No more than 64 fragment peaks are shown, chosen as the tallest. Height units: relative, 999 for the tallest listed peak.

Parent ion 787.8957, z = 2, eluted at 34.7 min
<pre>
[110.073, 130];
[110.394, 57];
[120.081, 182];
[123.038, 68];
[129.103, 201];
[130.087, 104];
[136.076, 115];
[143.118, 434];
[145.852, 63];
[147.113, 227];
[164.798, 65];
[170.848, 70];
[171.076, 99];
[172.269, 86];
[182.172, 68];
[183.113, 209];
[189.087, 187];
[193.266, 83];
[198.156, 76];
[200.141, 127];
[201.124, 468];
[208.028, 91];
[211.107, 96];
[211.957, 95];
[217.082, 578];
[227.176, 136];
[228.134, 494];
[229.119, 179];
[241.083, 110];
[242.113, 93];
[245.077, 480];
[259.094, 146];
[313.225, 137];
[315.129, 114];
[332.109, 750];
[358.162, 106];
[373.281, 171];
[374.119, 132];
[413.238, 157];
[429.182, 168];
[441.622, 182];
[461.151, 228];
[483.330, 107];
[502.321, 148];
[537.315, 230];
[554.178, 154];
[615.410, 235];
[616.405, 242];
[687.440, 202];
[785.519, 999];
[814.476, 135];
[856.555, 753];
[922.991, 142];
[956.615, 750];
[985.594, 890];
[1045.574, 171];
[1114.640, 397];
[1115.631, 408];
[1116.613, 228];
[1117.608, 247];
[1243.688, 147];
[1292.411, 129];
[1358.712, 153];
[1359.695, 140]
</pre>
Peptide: TDDEEEAGLLELLK
Assignment confidence: 0.99
Modified residues: none
Elemental formula: C67H111N15O28
Share of listed intensity explained: 50%
Cleavages seen: 10 of 13
Protein's organism: Homo sapiens
Neutral mass: 1573.777 Da
Residues whose order the peaks leave open: T1-D2, G8-L9
Interpreted peaks: y1 at 147.11, y3 at 373.28, y4 at 502.32, y5 at 615.41, y7 at 785.52, y8 at 856.56, y9 at 985.59, y10 at 1114.64, y11 at 1243.69, y12 at 1358.71, b2 at 217.08, b3 at 332.11, b4 at 461.15, y1-H2O at 129.10, y1-NH3 at 130.09, a2 at 189.09, internal-LL at 227.18, internal-EE-H2O at 241.08, internal-DE at 245.08, internal-EE at 259.09, internal-DEE at 374.12, internal-GLLE at 413.24

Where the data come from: The sample originates from Homo sapiens. The sample: run type: fraction series; strain: Hep3B; material: cells; health: hepatocellular carcinoma; method: Q Exactive, data-dependent LC-MS/MS; fraction: fraction 23. The fragments were produced by HCD.